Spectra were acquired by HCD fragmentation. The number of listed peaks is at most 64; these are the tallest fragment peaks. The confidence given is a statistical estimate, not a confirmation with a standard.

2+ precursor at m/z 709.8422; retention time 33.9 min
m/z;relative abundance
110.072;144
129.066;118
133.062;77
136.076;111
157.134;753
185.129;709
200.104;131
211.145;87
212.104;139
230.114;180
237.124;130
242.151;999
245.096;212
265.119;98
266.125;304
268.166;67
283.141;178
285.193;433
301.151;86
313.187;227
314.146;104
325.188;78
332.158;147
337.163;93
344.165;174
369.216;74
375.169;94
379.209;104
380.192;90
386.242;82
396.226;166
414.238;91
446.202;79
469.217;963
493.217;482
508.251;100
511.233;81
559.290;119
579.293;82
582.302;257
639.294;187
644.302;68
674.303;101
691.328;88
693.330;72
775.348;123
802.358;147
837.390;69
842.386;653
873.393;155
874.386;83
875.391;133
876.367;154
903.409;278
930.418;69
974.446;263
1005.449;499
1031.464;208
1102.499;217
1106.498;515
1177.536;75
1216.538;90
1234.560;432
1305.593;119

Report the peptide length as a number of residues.
The peptide is 14 residues long.

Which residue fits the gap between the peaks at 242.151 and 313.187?
The peaks are 71.036 apart, matching alanine (A) with residue mass 71.037.

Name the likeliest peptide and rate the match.
LAGATYMEIHQAGG [0.99]

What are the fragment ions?
- imm H, 110.072
- int AG, 129.066
- y2, 133.062
- imm Y, 136.076
- a2, 157.134
- b2, 185.129
- int QA, 200.104
- int GAT-H2O, 212.104
- int GAT, 230.114
- int TY-CO, 237.124
- b3, 242.151
- int TY, 265.119
- int HQ, 266.125
- a4, 285.193
- int AGAT, 301.151
- b4, 313.187
- y4-H2O, 314.146
- y4, 332.158
- int HQA, 337.163
- int IHQ, 379.209
- int EIH, 380.192
- a5, 386.242
- b5-H2O, 396.226
- b5, 414.238
- y5, 469.217
- int EIHQ, 508.251
- int MEIH, 511.233
- b6-H2O, 559.290
- y6, 582.302
- y7-H2O, 693.330
- b8, 837.390
- y8, 842.386
- y9, 1005.449
- y10, 1106.498
- y11, 1177.536
- y12-H2O, 1216.538
- y12, 1234.560
- y13, 1305.593

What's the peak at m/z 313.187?
For m/z 313.187, the assignment is b4: the first 4 residues (LAGA), charge 1+.

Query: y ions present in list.
y2, y4, y5, y6, y8, y9, y10, y11, y12 and y13.